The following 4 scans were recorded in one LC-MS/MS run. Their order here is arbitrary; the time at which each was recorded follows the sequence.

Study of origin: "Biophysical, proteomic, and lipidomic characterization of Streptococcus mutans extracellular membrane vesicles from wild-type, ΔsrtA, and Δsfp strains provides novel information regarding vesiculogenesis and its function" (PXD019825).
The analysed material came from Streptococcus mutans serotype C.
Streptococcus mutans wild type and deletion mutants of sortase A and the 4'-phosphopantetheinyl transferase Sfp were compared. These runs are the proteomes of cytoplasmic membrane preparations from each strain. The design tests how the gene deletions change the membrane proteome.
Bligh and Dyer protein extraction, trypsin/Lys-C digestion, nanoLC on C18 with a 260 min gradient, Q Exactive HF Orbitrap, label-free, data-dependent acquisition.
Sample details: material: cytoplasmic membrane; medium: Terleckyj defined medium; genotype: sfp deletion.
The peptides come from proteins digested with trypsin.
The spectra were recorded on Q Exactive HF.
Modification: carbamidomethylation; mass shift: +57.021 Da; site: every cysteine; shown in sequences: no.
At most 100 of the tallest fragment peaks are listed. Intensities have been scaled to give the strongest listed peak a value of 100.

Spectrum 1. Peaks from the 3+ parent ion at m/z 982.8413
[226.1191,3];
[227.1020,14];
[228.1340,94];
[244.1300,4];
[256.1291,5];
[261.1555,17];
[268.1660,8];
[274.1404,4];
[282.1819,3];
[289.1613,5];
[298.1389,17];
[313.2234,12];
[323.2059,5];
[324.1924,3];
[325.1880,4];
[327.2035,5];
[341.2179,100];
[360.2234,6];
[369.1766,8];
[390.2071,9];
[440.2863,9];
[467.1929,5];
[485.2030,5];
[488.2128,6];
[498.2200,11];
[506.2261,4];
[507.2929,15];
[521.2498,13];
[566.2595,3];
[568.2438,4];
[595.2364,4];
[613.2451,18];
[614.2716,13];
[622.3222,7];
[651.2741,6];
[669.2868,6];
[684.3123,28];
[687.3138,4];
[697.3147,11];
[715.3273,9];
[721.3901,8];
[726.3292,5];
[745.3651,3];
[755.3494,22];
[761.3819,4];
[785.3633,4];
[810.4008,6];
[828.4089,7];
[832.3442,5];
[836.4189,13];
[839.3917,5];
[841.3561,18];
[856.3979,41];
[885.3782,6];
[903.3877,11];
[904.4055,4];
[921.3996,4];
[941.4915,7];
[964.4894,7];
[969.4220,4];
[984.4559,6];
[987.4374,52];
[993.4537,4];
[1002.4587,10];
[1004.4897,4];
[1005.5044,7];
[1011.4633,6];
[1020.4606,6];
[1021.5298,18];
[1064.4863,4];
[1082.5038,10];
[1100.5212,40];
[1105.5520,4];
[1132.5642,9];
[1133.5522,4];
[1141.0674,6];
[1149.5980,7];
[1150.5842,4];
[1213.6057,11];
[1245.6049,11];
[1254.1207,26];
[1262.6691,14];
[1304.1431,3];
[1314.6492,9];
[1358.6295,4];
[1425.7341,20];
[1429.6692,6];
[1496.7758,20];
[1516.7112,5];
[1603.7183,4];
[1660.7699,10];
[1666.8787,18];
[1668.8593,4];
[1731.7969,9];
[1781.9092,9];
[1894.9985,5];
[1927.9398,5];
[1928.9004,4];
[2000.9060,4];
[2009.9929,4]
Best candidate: NILVPEAAEDLDGLAYLQGKDVDFVNK (confidence 0.99)
Annotated peaks: 227.1020 is int PE; 228.1340 is b2; 244.1300 is y2-NH3; 261.1555 is y2; 298.1389 is int PEA; 313.2234 is a3; 323.2059 is b3-H2O; 324.1924 is b3-NH3; 341.2179 is b3; 360.2234 is y3; 369.1766 is int PEAA; 440.2863 is b4; 498.2200 is int PEAAE; 507.2929 is y4; 613.2451 is int PEAAED; 622.3222 is y5; 721.3901 is y6; 836.4189 is y7; 1005.5044 is y18++; 1021.5298 is y9; 1105.5520 is y20++; 1132.5642 is y10-NH3; 1141.0674 is y21++; 1149.5980 is y10; 1245.6049 is y23-NH3++; 1254.1207 is y23++; 1262.6691 is y11; 1425.7341 is y12; 1496.7758 is y13; 1666.8787 is y15; 1781.9092 is y16; 1894.9985 is y17; 2009.9929 is y18
Likely interfering peptide: TATYSYYAVPVAGSSDTLLMTAYMTNR/3 at m/z 983.13, with 274.1404 is b3; 289.1613 is y2; 390.2071 is y3; 521.2498 is y4; 684.3123 is y5; 755.3494 is y6; 856.3979 is y7; 921.3996 is b8; 987.4374 is y8; 1020.4606 is b9; 1100.5212 is y9; 1213.6057 is y10; 1314.6492 is y11; 1516.7112 is y13; 1660.7699 is y15; 1731.7969 is y16
Eluted at 114.9 min

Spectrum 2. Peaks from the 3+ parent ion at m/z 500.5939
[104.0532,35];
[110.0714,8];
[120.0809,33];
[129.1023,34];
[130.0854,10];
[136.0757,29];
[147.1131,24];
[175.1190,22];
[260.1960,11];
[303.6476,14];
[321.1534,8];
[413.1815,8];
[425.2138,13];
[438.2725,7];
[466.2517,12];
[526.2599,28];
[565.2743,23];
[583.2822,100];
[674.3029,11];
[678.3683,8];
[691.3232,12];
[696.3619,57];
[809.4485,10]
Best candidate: LFNQGMILGTSYR (confidence 0.99)
Annotated peaks: 104.0532 is Imm-M; 120.0809 is Imm-F; 136.0757 is Imm-Y; 175.1190 is y1; 321.1534 is y2-NH3; 425.2138 is y3; 526.2599 is y4; 565.2743 is y5-H2O; 583.2822 is y5; 674.3029 is b6-NH3; 691.3232 is b6; 696.3619 is y6; 809.4485 is y7
Eluted at 77.4 min

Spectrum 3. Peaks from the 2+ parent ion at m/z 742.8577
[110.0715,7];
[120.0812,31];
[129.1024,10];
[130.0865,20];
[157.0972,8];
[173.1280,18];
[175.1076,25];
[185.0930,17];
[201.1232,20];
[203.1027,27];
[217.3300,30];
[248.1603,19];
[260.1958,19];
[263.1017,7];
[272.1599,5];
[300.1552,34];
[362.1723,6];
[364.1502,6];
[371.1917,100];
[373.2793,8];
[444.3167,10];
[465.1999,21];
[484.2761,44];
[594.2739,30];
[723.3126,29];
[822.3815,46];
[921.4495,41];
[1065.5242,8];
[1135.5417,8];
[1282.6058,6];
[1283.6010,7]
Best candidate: TTFDVVVEGSSDTK (confidence 0.99)
Annotated peaks: 120.0812 is Imm-F; 129.1024 is y1-H2O; 130.0865 is y1-NH3; 175.1076 is a2; 185.0930 is b2-H2O; 203.1027 is b2; 248.1603 is y2; 263.1017 is int FD; 362.1723 is int FDV; 364.1502 is int TFD; 465.1999 is b4; 594.2739 is y6; 723.3126 is y7; 822.3815 is y8; 921.4495 is y9; 1135.5417 is y11; 1282.6058 is y12; 1283.6010 is y12 M+1
Eluted at 52.4 min

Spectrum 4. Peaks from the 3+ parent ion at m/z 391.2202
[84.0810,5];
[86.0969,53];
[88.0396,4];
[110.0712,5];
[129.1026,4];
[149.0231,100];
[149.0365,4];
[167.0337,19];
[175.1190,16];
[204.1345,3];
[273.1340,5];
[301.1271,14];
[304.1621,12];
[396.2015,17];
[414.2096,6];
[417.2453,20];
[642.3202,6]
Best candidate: HYLLDILER (confidence 0.99)
Annotated peaks: 86.0969 is Imm-L/I; 88.0396 is Imm-D; 110.0712 is Imm-H; 175.1190 is y1; 273.1340 is a2; 301.1271 is b2; 304.1621 is y2; 396.2015 is b3-H2O; 414.2096 is b3; 417.2453 is y3; 642.3202 is b5
Eluted at 77.5 min